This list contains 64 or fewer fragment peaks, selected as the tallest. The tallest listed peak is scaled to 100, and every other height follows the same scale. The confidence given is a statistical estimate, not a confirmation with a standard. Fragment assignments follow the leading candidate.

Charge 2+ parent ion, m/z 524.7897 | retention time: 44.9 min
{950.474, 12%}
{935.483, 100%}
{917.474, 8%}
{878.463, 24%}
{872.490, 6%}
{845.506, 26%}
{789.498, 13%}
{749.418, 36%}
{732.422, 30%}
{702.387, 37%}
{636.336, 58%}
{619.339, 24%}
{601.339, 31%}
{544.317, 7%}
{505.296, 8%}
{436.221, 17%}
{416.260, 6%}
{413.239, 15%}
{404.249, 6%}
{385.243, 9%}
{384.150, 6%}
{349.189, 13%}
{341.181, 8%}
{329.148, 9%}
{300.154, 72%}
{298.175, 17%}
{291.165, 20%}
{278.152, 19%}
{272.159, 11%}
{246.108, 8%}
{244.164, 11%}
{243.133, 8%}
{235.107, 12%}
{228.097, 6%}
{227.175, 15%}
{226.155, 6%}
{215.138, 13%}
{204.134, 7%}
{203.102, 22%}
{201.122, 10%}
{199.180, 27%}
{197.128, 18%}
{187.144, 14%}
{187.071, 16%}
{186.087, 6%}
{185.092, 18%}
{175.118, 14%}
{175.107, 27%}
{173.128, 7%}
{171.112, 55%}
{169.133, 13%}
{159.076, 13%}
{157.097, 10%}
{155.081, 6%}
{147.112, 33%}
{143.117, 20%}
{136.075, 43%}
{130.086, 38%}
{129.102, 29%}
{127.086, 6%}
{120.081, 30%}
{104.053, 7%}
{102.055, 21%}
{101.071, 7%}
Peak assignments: nothing assigned
Match: no peptide assigned
Observed mass: 1047.565 Da

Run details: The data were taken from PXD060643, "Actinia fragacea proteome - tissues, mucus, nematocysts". The sample was taken from Actinia fragacea. Recorded for this sample: material: nematocysts; extract: SDT buffer protein extract, trypsin digest. Protein cleavage by trypsin. The spectra were recorded on Q Exactive HF.